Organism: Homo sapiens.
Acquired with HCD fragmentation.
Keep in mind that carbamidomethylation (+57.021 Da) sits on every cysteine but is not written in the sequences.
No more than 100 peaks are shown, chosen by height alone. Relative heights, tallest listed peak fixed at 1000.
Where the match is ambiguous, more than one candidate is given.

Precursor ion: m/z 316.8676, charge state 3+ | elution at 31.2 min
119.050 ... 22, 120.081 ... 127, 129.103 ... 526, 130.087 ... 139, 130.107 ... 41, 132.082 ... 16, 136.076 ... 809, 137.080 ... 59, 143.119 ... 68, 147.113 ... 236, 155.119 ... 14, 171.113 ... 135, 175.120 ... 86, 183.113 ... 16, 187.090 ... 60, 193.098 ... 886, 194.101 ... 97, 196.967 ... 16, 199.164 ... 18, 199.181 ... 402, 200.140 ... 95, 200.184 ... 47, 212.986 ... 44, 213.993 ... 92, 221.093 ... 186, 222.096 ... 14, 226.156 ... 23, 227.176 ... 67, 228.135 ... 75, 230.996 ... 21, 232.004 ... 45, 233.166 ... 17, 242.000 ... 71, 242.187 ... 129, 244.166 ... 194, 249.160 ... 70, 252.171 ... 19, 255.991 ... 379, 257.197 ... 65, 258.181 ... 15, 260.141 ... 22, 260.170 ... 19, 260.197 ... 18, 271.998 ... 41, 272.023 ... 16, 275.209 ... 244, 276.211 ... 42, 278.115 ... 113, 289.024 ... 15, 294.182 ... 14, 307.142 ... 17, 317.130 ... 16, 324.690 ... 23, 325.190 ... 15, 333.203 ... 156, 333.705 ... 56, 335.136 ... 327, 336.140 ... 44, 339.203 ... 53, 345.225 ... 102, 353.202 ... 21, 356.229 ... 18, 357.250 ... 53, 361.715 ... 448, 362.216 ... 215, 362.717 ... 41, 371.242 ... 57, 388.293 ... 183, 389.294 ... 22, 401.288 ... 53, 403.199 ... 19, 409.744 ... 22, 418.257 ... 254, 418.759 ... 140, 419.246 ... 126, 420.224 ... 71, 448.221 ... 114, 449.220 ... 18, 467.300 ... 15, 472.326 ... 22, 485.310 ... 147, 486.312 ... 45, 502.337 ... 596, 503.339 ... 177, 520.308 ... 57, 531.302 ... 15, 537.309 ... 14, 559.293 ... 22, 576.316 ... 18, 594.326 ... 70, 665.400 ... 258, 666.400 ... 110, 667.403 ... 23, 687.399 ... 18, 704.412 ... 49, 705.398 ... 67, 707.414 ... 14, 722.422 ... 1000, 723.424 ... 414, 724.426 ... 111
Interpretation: ILGYNLKK
Conf.: very high, 99%
Error: +0.6 ppm
Intensity explained: 80%
Protein's organism: Homo sapiens
Observed mass: 947.581 Da
Identified fragments:
  129.10 y1-H2O
  130.09 y1-NH3
  130.11 y1-H2O M+1
  136.08 imm. Y
  137.08 imm. Y M+1
  143.12 LG-CO internal
  147.11 y1
  171.11 LG internal
  193.10 GY-CO internal
  194.10 GY-CO internal M+1
  199.18 a2
  200.14 NL-CO internal
  200.18 a2 M+1
  221.09 GY internal
  222.10 GY internal M+1
  227.18 b2
  228.14 NL internal
  242.19 LK internal
  257.20 y2-H2O
  258.18 y2-NH3
  275.21 y2
  276.21 y2 M+1
  278.12 YN internal
  324.69 y5-NH3++
  325.19 y5-NH3++ M+1
  333.20 y5++
  333.71 y5++ M+1
  335.14 GYN internal
  336.14 GYN internal M+1
  353.20 y6-NH3++
  356.23 NLK internal
  361.72 y6++
  362.22 y6++ M+1
  362.72 y6++ M+2
  388.29 y3
  389.29 y3 M+1
  409.74 y7-NH3++
  418.26 y7++
  418.76 y7++ M+1
  448.22 LGYN internal
  449.22 LGYN internal M+1
  485.31 y4-NH3
  486.31 y4-NH3 M+1
  502.34 y4
  503.34 y4 M+1
  665.40 y5
  666.40 y5 M+1
  667.40 y5 M+2
  705.40 y6-NH3
  722.42 y6
  723.42 y6 M+1
  724.43 y6 M+2